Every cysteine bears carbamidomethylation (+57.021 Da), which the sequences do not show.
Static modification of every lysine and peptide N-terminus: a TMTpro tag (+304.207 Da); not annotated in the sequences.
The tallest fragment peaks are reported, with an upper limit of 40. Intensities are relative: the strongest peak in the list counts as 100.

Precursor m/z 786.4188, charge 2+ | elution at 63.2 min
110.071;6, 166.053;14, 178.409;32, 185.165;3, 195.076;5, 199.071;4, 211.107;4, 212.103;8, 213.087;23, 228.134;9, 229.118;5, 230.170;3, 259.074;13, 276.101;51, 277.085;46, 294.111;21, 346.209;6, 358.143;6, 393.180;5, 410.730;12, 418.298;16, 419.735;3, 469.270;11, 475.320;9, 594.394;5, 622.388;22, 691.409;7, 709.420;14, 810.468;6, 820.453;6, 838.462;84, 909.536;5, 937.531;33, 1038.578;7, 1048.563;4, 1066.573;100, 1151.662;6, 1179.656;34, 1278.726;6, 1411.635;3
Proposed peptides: {"LGFSEVELVQM[Oxidation]": "99%"}
Formula: C64[13C]7H115N13[15N]2O22S
Mass error: -0.4 ppm
Share of listed intensity explained: 79%
Bond coverage: 10 of 10
Protein match: Creatine kinase B-type (CKB, P12277)
Position in protein: 342-352
Precursor neutral mass: 1570.823 Da
Order not shown by the fragments: none
Interpreted peaks: 1066.57 [b(7)]; 838.46 [b(5)]; 276.10 [y(2)-H2O]; 277.09 [y(2)-NH3]; 1179.66 [b(8)]; 937.53 [b(6)]; 622.39 [b(3)]; 294.11 [y(2)]; 418.30 [b(1)]; 709.42 [b(4)]; 166.05 [y(1)]; 228.13 [int(VQ)]; 475.32 [b(2)]; 1038.58 [a(7)]; 691.41 [b(4)-H2O]; 1278.73 [b(9)]; 810.47 [a(5)]; 820.45 [b(5)-H2O]; 1151.66 [a(8)]; 393.18 [y(3)]; 909.54 [a(6)]; 229.12 [int(EV)]; 594.39 [a(3)]; 211.11 [int(EV-H2O)]; 1048.56 [b(7)-H2O]

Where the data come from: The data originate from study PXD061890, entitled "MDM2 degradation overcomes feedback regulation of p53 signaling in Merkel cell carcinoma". The sample was prepared from Homo sapiens. The peptides come from proteins digested with trypsin. Acquisition: HCD on Orbitrap Fusion Lumos.